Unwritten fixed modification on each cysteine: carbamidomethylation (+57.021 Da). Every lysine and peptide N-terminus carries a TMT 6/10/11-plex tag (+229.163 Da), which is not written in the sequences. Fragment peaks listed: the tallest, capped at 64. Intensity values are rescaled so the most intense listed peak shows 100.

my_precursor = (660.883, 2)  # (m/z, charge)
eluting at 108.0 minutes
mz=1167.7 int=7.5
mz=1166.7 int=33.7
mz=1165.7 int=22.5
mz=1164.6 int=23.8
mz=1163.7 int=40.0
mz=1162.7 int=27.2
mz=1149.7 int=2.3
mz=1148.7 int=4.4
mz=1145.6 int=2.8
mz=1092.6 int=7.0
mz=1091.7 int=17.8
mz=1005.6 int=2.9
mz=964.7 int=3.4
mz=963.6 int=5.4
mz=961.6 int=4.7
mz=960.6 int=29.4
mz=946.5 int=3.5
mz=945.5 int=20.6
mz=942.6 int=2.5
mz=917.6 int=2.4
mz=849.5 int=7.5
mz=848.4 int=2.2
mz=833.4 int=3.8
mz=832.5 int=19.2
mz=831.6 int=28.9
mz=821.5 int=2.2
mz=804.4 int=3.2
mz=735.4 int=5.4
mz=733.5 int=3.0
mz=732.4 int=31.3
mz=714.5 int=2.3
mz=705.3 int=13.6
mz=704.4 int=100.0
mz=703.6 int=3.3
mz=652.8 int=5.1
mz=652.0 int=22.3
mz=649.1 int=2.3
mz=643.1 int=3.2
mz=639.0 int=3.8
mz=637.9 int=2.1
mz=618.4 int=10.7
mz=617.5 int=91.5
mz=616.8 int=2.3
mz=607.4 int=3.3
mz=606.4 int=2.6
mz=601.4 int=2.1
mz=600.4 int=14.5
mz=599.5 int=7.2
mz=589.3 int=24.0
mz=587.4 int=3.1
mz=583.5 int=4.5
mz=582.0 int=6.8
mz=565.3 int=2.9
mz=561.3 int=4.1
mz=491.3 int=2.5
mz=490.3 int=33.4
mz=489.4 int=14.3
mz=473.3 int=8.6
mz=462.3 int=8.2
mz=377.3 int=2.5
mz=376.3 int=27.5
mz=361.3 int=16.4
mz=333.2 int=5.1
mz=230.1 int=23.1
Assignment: MEVDQLK
Confidence: secure
Close rivals: n/a
Modified residues: only the fixed ones; Elemental formula: C52[13C]8H103N11[15N]2O17S; Matched intensity: 62%; Bond coverage: 6 of 6; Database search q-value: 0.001; Protein: Guanine nucleotide-binding protein G(T) subunit gamma-T1 (Gngt1, Q61012); Residues: 17-23; Measured neutral mass: 1319.751 Da; Order not fixed by the main ion series: none
Annotation: [(376.3, "y1"), (489.4, "y2"), (617.5, "y3"), (732.4, "y4"), (831.6, "y5"), (960.6, "y6"), (361.3, "b1"), (490.3, "b2"), (589.3, "b3"), (704.4, "b4"), (945.5, "b6"), (599.5, "y3-H2O"), (600.4, "y3-NH3"), (714.5, "y4-H2O"), (942.6, "y6-H2O"), (333.2, "a1"), (462.3, "a2"), (561.3, "a3"), (917.6, "a6"), (652.0, "precursor-H2O²⁺"), (377.3, "y1 iso1"), (491.3, "b2 iso1"), (601.4, "y3-NH3 iso1"), (618.4, "y3 iso1"), (705.3, "b4 iso1"), (733.5, "y4 iso1"), (946.5, "b6 iso1"), (961.6, "y6 iso1")]

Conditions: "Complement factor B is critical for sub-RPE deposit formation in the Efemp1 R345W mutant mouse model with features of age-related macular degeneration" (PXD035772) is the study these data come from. Taxon: Mus musculus. Proteolysis: trypsin. Tandem mass spectra were obtained on Orbitrap Fusion Lumos by means of CID fragmentation. Fragment tolerance: 0.5 m/z.